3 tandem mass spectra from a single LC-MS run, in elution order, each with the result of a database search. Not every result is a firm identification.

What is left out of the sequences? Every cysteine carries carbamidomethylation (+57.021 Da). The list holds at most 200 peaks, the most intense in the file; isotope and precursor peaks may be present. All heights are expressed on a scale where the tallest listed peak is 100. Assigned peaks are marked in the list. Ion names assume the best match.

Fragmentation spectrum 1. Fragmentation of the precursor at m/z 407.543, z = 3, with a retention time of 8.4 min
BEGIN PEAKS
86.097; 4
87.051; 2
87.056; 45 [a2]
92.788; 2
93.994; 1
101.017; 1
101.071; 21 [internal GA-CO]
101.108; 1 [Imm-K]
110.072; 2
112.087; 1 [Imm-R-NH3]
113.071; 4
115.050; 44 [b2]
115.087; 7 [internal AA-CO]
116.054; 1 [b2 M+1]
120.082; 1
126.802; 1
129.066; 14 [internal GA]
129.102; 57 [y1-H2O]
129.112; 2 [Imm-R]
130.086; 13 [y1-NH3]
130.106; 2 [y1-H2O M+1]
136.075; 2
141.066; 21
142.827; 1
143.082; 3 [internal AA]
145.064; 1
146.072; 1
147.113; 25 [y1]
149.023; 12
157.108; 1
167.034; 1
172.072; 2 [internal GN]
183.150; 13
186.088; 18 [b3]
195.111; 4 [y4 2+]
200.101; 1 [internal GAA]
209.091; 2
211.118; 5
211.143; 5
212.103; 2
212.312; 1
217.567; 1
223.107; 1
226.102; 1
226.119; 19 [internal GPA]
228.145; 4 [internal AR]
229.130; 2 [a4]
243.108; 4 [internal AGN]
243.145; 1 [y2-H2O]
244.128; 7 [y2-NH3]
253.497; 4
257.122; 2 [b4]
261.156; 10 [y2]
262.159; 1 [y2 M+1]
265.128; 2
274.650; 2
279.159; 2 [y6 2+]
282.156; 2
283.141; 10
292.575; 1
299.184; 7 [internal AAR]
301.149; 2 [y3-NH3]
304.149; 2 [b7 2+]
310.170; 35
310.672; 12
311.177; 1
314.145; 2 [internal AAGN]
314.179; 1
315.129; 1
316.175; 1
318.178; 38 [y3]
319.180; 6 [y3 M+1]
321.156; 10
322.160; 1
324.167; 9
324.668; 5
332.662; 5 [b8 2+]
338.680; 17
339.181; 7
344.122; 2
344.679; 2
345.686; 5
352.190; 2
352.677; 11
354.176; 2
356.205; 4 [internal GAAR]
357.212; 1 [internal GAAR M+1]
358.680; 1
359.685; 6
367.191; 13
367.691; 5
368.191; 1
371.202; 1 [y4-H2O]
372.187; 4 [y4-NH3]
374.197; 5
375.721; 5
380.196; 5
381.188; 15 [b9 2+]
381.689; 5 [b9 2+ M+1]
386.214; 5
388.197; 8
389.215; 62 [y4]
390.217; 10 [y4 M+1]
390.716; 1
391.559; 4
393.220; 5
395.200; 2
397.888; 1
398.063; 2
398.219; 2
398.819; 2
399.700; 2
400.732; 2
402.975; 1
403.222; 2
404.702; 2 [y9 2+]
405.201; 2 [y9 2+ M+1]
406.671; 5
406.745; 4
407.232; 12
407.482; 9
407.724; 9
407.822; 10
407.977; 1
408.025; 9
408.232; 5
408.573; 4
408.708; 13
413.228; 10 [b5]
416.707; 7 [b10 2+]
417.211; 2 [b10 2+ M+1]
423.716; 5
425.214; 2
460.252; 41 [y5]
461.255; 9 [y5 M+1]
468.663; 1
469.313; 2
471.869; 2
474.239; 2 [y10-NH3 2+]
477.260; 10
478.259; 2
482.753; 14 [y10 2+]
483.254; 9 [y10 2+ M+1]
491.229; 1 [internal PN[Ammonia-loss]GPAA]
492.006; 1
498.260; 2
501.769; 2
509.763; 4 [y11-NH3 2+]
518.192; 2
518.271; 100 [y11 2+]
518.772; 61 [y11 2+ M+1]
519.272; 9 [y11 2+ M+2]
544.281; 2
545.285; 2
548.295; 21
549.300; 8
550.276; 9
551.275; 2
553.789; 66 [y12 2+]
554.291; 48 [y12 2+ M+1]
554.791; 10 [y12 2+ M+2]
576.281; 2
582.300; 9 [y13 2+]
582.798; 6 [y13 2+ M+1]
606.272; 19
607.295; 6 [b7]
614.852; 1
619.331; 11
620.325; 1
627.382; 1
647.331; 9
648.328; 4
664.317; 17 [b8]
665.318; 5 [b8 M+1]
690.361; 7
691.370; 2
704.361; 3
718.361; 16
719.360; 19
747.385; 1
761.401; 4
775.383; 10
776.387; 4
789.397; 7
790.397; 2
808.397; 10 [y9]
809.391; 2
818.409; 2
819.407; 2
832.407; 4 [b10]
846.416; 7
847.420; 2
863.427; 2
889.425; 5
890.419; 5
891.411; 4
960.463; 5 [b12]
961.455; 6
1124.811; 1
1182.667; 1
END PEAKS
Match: GGAARPN[Ammonia-loss]GPAAGNK 75%

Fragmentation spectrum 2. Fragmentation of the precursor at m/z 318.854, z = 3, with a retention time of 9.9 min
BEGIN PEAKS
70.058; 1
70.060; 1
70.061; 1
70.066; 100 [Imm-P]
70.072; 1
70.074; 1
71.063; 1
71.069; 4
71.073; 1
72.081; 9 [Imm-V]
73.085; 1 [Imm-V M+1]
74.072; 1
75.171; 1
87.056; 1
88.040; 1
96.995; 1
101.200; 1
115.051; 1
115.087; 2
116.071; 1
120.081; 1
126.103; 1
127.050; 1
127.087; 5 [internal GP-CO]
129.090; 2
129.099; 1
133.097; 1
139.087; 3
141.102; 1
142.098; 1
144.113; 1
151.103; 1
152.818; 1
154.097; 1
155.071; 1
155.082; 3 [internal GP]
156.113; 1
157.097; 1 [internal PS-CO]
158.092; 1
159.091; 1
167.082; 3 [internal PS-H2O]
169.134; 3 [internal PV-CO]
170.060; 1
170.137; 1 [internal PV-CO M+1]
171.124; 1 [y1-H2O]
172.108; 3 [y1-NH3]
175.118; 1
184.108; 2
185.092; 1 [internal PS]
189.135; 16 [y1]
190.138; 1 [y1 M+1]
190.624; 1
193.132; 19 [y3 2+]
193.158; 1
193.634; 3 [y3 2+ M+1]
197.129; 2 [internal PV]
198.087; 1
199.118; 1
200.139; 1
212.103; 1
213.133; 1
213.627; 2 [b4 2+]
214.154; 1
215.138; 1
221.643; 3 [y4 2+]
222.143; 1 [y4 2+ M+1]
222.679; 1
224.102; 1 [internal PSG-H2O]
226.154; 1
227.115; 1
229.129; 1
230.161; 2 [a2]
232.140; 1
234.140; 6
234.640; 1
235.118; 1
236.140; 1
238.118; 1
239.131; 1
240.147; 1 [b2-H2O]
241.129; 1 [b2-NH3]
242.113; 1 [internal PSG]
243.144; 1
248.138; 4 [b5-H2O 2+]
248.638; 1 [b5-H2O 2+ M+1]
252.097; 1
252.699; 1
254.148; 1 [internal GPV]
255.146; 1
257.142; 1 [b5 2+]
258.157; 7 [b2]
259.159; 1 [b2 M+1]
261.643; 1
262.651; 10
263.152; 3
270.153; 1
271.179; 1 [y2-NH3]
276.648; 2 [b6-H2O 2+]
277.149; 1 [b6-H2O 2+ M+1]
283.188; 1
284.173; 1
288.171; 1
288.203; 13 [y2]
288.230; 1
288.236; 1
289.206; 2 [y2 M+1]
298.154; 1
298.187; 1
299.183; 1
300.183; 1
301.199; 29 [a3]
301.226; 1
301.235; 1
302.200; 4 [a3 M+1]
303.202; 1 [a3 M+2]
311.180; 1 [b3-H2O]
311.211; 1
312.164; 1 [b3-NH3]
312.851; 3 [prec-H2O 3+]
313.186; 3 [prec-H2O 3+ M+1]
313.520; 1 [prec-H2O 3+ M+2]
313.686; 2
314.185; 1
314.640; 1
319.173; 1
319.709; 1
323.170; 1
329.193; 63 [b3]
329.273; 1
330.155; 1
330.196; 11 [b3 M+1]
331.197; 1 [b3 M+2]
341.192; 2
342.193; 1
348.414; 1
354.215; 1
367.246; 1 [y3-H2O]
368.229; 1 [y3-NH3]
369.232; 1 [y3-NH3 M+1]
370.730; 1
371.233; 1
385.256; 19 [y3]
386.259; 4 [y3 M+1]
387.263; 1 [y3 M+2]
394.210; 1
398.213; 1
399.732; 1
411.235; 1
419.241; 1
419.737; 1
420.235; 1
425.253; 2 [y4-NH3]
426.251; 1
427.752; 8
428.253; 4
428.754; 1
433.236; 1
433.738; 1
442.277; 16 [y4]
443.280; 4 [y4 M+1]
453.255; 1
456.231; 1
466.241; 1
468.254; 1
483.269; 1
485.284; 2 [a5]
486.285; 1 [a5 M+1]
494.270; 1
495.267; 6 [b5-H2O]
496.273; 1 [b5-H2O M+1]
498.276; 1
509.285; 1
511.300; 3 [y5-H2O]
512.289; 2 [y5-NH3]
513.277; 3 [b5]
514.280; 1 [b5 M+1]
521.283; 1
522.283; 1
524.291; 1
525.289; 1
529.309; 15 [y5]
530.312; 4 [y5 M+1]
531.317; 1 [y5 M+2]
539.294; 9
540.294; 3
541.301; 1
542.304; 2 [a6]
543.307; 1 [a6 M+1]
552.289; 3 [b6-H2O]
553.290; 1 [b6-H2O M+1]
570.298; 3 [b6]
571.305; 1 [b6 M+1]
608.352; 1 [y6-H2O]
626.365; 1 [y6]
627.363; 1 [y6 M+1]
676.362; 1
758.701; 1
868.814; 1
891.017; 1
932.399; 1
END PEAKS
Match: R[Methyl]SAPSGPVR[Methyl] 90%
Modified residues: methylation on R1 and methylation on R9

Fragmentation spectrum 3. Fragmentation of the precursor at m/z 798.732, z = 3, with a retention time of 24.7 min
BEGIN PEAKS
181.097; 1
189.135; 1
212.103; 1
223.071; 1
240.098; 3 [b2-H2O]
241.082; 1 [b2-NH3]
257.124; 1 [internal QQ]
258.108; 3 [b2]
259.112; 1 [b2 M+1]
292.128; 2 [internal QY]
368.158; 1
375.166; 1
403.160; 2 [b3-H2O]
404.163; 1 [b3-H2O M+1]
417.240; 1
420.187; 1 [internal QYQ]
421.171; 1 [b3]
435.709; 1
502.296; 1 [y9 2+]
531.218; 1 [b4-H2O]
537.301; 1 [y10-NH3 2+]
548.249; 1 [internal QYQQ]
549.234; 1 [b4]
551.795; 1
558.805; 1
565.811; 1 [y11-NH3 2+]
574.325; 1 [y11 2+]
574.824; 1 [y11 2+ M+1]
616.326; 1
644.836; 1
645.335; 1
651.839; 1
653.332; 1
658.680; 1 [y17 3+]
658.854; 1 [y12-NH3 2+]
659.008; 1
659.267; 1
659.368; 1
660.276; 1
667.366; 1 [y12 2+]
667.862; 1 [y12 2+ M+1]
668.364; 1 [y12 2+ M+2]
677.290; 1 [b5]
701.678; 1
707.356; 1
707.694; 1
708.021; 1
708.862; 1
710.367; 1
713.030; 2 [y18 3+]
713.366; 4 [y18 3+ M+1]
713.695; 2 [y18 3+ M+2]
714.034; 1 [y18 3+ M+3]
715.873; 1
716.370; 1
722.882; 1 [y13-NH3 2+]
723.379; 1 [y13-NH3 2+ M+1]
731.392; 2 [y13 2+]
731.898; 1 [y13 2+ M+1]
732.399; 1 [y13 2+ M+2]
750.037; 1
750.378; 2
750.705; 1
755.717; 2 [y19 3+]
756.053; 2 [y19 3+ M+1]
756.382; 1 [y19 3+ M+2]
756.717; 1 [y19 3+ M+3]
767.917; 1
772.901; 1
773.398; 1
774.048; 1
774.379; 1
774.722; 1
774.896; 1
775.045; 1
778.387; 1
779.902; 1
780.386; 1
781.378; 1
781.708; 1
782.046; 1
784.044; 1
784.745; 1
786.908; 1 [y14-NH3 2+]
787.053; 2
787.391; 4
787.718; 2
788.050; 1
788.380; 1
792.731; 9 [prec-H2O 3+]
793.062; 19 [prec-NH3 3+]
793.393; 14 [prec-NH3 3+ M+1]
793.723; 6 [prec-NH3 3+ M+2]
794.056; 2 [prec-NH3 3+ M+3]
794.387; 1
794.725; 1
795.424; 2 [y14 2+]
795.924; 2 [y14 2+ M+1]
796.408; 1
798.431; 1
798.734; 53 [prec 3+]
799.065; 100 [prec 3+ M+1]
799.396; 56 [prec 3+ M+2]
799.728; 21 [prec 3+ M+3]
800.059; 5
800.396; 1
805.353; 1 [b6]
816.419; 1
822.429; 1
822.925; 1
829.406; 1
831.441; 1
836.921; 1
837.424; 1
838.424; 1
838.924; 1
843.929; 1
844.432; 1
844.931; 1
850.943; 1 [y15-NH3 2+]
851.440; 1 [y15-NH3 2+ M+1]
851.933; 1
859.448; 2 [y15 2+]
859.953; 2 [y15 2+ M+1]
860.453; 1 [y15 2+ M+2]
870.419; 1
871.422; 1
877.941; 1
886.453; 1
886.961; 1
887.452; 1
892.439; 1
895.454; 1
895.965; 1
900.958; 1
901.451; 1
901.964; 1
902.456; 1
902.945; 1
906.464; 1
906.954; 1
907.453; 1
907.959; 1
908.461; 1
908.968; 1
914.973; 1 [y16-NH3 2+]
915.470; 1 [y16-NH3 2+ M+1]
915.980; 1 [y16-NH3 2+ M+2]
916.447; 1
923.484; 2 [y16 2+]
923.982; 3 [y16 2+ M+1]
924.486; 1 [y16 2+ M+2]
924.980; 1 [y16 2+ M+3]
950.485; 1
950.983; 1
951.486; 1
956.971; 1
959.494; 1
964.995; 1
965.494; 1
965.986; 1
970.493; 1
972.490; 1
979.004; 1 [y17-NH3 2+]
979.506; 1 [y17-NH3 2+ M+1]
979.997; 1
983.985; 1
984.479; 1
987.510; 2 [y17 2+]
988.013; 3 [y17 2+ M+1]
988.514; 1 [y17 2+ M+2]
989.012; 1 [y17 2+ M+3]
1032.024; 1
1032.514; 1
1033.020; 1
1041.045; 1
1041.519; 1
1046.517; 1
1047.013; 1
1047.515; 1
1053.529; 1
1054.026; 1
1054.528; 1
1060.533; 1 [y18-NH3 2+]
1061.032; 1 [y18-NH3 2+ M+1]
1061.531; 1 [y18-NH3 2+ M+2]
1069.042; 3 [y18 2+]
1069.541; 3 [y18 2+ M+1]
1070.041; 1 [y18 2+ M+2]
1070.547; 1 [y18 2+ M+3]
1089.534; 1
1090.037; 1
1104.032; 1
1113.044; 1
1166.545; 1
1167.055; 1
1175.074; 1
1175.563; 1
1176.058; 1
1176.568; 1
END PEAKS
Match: EQYQQQQQWGSR[Dimethyl]GGFAGR[Dimethyl]AR 30%

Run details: The sample originates from Homo sapiens. The study asks how inhibiting Type I protein arginine methyltransferases with GSK3368712 changes arginine methylation in cancer cell lines. Cells were treated with DMSO, GSK3368712, the PRMT5 inhibitor GSK3203591 or both for 4 days. Methylated peptides were enriched with antibodies against monomethyl, asymmetric dimethyl and symmetric dimethyl arginine. Peptides were produced with trypsin as the protease. Fragmentation by HCD.